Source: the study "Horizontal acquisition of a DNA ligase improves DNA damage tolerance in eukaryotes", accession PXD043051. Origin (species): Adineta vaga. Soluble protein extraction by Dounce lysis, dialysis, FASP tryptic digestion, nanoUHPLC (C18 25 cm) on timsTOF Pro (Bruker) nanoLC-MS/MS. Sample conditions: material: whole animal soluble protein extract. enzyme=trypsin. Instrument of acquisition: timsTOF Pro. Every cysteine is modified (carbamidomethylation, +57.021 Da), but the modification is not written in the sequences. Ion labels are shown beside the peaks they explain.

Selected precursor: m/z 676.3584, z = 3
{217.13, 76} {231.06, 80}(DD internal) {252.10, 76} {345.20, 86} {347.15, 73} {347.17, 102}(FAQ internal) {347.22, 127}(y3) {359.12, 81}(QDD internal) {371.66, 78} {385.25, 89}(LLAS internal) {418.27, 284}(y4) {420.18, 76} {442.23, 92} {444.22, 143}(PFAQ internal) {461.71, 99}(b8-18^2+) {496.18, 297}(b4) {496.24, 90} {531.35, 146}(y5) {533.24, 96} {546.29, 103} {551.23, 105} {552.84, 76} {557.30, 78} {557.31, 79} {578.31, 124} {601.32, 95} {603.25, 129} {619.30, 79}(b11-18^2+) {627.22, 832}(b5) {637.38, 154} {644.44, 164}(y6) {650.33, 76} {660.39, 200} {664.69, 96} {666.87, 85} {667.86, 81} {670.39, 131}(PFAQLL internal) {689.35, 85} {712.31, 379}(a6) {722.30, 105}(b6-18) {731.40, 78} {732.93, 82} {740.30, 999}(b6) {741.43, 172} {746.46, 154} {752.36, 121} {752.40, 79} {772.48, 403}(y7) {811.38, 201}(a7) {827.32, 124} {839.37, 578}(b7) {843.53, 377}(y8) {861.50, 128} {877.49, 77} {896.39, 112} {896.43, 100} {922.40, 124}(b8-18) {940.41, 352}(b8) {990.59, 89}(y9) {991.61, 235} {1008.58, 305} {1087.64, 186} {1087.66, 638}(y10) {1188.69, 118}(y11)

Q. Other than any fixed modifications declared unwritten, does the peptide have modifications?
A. Negative.

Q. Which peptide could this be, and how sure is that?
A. HQDDMIVTPFAQLLASLK (0.99)

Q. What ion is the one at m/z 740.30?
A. The ion b6 gives the peak at m/z 740.30; it corresponds to the first 6 residues (HQDDMI), charge 1+.

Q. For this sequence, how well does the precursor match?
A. A theoretical m/z of 676.3592 puts the error at -1.2 ppm.

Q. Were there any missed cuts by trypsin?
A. The peptide contains none.